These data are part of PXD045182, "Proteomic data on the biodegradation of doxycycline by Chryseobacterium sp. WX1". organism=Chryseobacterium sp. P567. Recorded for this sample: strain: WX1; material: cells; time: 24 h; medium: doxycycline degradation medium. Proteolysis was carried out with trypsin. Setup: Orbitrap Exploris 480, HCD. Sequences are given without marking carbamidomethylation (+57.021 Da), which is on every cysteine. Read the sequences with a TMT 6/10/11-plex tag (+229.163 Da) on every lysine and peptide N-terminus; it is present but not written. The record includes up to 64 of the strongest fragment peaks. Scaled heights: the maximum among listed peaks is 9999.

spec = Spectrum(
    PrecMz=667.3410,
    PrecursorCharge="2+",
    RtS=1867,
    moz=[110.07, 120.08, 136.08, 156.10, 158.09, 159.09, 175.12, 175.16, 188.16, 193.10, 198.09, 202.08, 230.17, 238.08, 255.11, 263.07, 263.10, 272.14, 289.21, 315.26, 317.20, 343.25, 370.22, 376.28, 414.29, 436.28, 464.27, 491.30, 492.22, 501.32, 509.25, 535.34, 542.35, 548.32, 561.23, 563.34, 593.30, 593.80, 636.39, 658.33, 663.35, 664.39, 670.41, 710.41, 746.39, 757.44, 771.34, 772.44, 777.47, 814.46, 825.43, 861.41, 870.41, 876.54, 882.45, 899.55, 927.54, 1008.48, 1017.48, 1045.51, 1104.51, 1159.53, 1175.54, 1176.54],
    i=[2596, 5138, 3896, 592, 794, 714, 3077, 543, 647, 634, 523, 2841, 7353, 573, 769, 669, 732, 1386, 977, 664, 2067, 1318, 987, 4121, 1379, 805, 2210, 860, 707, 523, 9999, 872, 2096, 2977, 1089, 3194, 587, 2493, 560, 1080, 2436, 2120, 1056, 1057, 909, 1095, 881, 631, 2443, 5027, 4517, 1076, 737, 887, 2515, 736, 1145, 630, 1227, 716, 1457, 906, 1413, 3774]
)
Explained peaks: y1 +R 175.12; y4 +GYN 509.25; y6 +FD 771.34; y7 +V 870.41; y8 +F 1017.48; b1 +S 317.20; b2 +F 464.27; b3 +V 563.34; b4 +F 710.41; b5 +D 825.43; b6 +G 882.45; b7 +Y 1045.51; y1-NH3 158.09; y2-NH3 272.14; y4-NH3 492.22; a1 289.21; a2 436.28; a3 535.34; prec-H2O²⁺ 658.33; int FD 263.10; imm. F 120.08; imm. Y 136.08; intact tag 230.17
Putative IDs: {"SFVFDGYNR": "99%"}
Mods: only the fixed ones
Calculated monoisotopic mass: 1332.6665 Da
Share of listed intensity explained: 49%
Protein match: TonB-dependent receptor plug domain-containing protein (EG352_08115, A0AAD0YUJ3)
Protein positions: 57-65
Precursor neutral mass: 1332.667 Da
Order not shown by the fragments: none